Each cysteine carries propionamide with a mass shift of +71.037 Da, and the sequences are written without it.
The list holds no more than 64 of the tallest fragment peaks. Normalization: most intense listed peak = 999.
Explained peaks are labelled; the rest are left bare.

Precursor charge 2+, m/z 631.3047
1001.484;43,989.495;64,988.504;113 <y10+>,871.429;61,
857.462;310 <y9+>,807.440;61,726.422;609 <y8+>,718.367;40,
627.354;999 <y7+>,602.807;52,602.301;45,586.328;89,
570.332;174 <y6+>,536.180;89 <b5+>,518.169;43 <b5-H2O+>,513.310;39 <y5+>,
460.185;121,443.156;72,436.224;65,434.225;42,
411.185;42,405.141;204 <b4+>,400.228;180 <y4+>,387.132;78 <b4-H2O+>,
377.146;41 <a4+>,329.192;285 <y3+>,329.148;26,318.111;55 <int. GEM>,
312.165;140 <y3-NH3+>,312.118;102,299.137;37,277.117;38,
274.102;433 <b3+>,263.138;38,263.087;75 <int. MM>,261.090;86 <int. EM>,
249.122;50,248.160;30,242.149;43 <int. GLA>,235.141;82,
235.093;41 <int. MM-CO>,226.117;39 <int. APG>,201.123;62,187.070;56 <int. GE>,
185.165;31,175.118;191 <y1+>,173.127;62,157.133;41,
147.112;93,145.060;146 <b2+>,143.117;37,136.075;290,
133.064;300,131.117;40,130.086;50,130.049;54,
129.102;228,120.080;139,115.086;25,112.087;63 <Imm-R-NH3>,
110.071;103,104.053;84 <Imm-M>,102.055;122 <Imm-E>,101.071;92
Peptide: SGEMMVGGLAPGR
Est. probability: 0.99
PTMs: none
Calculated monoisotopic mass: 1260.5955 Da
Mass error: -0.5 ppm
Matched intensity: 62%
Protein: Glial fibrillary acidic protein (GFAP, P14136)
Taxon: Homo sapiens
Observed mass: 1260.595 Da
Order taken from the database: S1-G2, P11-G12

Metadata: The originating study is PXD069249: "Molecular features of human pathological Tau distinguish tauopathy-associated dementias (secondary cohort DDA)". Sample from Homo sapiens. Brain homogenised, sarkosyl-insoluble fraction isolated, FASP digestion with trypsin, C18 desalting; nanoLC (120 min gradient, C18) on Q Exactive, label-free DDA with HCD. Cleaved with trypsin. MS2 spectra: HCD, acquired on Q Exactive HF.